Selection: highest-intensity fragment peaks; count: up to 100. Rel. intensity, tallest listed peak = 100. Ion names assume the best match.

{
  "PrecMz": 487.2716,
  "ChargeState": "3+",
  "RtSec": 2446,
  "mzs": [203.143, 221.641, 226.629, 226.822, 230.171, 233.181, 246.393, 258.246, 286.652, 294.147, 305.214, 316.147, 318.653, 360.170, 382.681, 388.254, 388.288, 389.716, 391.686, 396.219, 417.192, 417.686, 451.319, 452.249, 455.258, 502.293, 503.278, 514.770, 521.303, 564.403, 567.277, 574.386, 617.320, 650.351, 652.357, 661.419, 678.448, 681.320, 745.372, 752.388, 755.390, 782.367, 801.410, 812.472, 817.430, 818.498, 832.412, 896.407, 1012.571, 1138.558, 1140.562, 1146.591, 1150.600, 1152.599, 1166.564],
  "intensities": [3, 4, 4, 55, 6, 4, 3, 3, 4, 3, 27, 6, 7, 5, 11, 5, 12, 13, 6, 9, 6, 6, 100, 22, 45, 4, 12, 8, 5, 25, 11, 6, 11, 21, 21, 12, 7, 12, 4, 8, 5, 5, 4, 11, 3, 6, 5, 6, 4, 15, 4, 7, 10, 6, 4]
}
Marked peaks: 451.319 -> y1 | 564.403 -> y2 | 678.448 -> y3 | 452.249 -> b1 | 567.277 -> b2 | 681.320 -> b3 | 782.367 -> b4 | 896.407 -> b5 | 661.419 -> y3-NH3 | 503.278 -> b2-CH4SO | 617.320 -> b3-CH4SO | 832.412 -> b5-CH4SO | 305.214 -> whole tag
First choice: (tmtpro)-M(ox)DNTNLK(tmtpro) - 0.99
Modifications: a TMTpro tag on the N-terminus, oxidation on M1 and a TMTpro tag on K7; Formula: C49[13C]14H108N12[15N]4O20S; Calculated monoisotopic mass: 1458.7998 Da; Matched intensity: 41%; Backbone bonds with an ion: 6 of 6; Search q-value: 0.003; Source protein: Pyruvate dehydrogenase E1 component (ace, Q6MQR6); Species: Bdellovibrio bacteriovorus; Order taken from the database: none

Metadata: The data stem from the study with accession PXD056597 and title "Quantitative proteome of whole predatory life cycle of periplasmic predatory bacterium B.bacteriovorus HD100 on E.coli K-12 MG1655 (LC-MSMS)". This one is from Bdellovibrio bacteriovorus HD100. The sample: strain: HD100 and K-12 MG1655; material: cell pellet; genotype: wild type; medium: Ca/HEPES buffer. The protein sample was treated with trypsin for digestion. Measured on Orbitrap Fusion Lumos.